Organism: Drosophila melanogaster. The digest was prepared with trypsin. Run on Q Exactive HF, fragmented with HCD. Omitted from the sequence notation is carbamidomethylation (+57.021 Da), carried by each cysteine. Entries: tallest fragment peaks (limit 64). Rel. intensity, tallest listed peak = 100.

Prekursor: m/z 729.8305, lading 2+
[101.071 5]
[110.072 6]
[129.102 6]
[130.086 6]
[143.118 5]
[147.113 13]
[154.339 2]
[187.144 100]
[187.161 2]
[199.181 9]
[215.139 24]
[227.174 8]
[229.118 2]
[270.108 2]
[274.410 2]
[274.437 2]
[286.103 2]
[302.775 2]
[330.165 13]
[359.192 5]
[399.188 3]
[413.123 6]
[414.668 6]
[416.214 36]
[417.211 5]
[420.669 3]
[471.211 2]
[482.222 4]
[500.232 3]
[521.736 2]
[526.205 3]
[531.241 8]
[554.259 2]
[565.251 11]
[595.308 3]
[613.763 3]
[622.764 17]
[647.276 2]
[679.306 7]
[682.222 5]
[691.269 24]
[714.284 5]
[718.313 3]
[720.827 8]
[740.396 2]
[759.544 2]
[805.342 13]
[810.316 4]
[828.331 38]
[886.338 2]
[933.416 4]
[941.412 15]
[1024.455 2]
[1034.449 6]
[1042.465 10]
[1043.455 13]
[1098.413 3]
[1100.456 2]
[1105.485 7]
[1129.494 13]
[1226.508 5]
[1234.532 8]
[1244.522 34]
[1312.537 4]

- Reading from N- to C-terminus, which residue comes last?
  Lysine (K).

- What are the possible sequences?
  - TLDSTLHCDGPDK - confident, 99%

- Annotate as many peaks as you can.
  y1: 147.11
y3: 359.19
y4: 416.21
y5: 531.24
y6: 691.27
y7: 828.33
y7^2: 414.67
y8: 941.41
y8^2: 471.21
y9: 1042.47
y9^2: 521.74
y10: 1129.49
y10^2: 565.25
y11: 1244.52
y11^2: 622.76
y12^2: 679.31
b2: 215.14
b3: 330.17
b9: 1043.46
b12: 1312.54
y1-H2O: 129.10
y1-NH3: 130.09
y7-H2O: 810.32
y9-H2O: 1024.46
y11-H2O: 1226.51
y11-H2O^2: 613.76
b4-H2O: 399.19
b5-H2O: 500.23
a2: 187.14
precursor-H2O^2: 720.83
LD internal: 229.12
DGP internal: 270.11
HCD internal: 413.12
LHCD internal: 526.21
Imm-H: 110.07

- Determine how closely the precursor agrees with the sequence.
  The calculated m/z equals 729.8301; accordingly, the error equals +0.5 ppm.

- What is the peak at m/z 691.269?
  Identity of m/z 691.269: y6 - the last 6 residues (CDGPDK), charge 1+.

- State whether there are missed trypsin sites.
  Zero.

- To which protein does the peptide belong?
  Muscle LIM protein 60A (Mlp60A, B7YZP9), residues 141 to 153.